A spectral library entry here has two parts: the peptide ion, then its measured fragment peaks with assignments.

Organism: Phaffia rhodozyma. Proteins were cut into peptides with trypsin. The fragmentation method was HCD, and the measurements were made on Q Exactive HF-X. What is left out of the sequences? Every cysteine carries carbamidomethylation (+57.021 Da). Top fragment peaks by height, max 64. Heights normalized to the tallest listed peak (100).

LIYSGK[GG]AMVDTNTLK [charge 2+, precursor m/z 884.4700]
129.102 13 y1-H2O
130.086 6 y1-NH3
136.076 49 Y immonium
147.113 18 y1
199.180 100 a2
223.108 6 YS-CO internal
227.175 88 b2
245.128 5
251.102 12 YS internal
260.196 14 y2
290.114 6
300.167 6 GK[GG] internal
325.187 8
344.197 4
345.218 5
351.203 6
352.206 6
361.244 13 y3
371.204 6 GK[GG]A internal
387.198 21 SGK[GG] internal
390.239 12 b3
438.272 7
458.233 11 SGK[GG]A internal
475.287 8 y4
477.271 6 b4
502.246 5 GK[GG]AM internal
521.309 5
550.261 20 YSGK[GG] internal
576.334 41 y5
589.276 6
601.315 5
617.827 7 y10^2
618.327 10 y10^2 isotope
621.298 14
634.393 4
646.338 13 y11^2
671.408 34
681.353 5
689.853 10 y12^2
690.355 13 y12^2 isotope
691.361 42 y6
696.398 15
714.865 9
752.336 8
762.378 6 y13-H2O^2
762.880 11 y13-H2O^2 isotope
771.384 25 y13^2
771.886 36 y13^2 isotope
776.428 9 b6
790.429 34 y7
827.947 12
847.468 5 b7
851.409 6
875.963 5 precursor-NH3^2
921.471 45 y8
992.508 74 y9
1234.643 12 y10
1291.667 26 y11
1378.699 26 y12
1379.699 31 y12 isotope
1541.763 17 y13
1542.762 23 y13 isotope
1606.839 4
1609.523 5
Conf.: 99%

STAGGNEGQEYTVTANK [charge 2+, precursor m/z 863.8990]
129.102 19 y1-H2O
133.043 21
147.113 18 y1
171.076 22 b2-H2O
187.144 10
189.087 7 b2
215.139 13
216.105 13
216.118 13
226.118 6
242.113 17 b3-H2O
244.129 6 y2-NH3
260.196 16
261.155 22 y2
290.080 33
298.176 6
332.193 22 y3
343.233 9
361.244 88
373.117 42
375.169 25
391.127 49
395.192 6
403.163 11
411.260 11
413.204 11
433.240 57 y4
472.277 11
474.166 6
476.217 11
486.201 28
490.287 42
496.241 8
504.212 41
532.309 11 y5
543.222 7
559.256 7
569.238 34
577.262 17
587.249 87
591.313 8
605.259 63
609.324 8
617.253 6 b7
632.307 9
633.355 26 y6
650.317 100
655.312 7
672.338 8
673.320 6
682.324 29
690.348 13
700.333 46
718.343 24
763.401 8
773.440 12
796.419 17 y7
820.422 35
846.439 57
925.461 18 y8
1110.541 27 y10
1239.595 9 y11
1240.578 7
1468.677 8
Conf.: 99%